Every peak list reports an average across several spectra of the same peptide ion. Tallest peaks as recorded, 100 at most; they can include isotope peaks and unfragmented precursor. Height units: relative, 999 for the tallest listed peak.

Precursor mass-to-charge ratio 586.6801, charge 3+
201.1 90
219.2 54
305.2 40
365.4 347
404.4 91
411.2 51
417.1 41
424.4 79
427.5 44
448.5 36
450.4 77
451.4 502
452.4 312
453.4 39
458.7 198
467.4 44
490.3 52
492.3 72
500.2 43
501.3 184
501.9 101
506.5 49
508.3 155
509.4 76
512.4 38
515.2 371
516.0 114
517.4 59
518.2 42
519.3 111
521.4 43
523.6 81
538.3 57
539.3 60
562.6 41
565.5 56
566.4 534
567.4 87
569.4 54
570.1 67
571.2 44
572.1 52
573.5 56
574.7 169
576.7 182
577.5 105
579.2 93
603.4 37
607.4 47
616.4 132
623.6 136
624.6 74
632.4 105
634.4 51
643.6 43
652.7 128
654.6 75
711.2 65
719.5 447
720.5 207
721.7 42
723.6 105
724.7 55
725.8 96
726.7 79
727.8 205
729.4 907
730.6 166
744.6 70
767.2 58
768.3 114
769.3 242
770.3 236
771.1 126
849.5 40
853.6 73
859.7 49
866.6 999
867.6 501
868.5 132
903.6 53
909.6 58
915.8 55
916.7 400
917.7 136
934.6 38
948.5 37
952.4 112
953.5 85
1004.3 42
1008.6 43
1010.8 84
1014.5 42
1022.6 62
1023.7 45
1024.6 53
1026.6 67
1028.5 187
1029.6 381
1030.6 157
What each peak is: [(365.4, "y3(2+)"), (404.4, "b1"), (451.4, "y1"), (458.7, "b6(2+)"), (515.2, "b7(2+)"), (517.4, "b2"), (566.4, "y2"), (567.4, "y2 isotope"), (616.4, "b3"), (729.4, "y3"), (744.6, "b4"), (916.7, "b6"), (917.7, "b6 isotope"), (1014.5, "y6"), (1029.6, "b7"), (1030.6, "b7 isotope")]
Sequence: (+304.21)-VLVQDGIYDK(+304.21)
Estimated confidence: confident, 99%
Modified residues: an iTRAQ 8-plex tag on the N-terminus and an iTRAQ 8-plex tag on K10
Monoisotopic mass: 1757.0185 Da
Share of listed intensity explained: 33%
Backbone bonds with an ion: 8 of 9
Source protein: Succinate-semialdehyde dehydrogenase, mitochondrial (ALDH5F1, Q9SAK4)
Location: 337-346
Order taken from the database: D5-G6

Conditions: In terms of species, the sample is from Arabidopsis thaliana. Precursors were fragmented using CID. Fragment tolerance: 0.5 m/z.